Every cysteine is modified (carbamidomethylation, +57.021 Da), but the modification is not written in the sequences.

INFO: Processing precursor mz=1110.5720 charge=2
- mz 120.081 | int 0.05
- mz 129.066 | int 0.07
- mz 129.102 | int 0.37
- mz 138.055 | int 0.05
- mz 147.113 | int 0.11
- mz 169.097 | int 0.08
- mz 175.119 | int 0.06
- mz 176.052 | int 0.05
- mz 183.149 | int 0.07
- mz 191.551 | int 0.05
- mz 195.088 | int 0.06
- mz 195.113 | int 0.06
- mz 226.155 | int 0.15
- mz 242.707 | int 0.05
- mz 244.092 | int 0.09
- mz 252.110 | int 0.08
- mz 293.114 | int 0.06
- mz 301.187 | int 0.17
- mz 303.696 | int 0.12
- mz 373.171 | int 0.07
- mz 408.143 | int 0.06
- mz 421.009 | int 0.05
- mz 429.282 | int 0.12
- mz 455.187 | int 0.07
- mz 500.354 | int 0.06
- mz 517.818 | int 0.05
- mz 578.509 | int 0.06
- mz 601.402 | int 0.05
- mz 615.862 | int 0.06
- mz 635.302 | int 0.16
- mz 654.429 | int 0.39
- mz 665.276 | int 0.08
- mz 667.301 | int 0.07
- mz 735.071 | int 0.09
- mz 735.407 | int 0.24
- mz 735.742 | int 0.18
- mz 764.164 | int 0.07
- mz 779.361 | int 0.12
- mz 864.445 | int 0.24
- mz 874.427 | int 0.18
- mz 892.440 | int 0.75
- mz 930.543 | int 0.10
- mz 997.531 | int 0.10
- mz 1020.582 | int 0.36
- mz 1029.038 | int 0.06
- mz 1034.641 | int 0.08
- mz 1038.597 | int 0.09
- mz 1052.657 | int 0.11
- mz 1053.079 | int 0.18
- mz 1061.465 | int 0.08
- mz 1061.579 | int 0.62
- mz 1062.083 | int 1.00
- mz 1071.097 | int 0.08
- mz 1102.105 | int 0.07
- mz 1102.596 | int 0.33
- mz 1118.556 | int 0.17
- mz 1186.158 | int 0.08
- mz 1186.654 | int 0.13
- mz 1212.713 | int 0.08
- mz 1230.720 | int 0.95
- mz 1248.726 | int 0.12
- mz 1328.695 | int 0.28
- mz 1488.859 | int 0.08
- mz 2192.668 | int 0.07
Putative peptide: unknown
Measured neutral mass: 2219.129 Da

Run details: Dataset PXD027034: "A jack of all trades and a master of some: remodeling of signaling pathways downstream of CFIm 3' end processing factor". Species of origin: Homo sapiens. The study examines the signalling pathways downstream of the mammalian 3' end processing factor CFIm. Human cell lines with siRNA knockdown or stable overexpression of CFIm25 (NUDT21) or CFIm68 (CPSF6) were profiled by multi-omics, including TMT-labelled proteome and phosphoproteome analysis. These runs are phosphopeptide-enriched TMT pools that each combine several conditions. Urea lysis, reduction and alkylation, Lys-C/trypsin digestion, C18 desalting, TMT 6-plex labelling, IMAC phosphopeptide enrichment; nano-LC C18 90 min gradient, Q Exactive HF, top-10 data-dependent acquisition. Conditions of this sample: material: cultured cells (cell line). For these measurements the instrument was Q Exactive HF.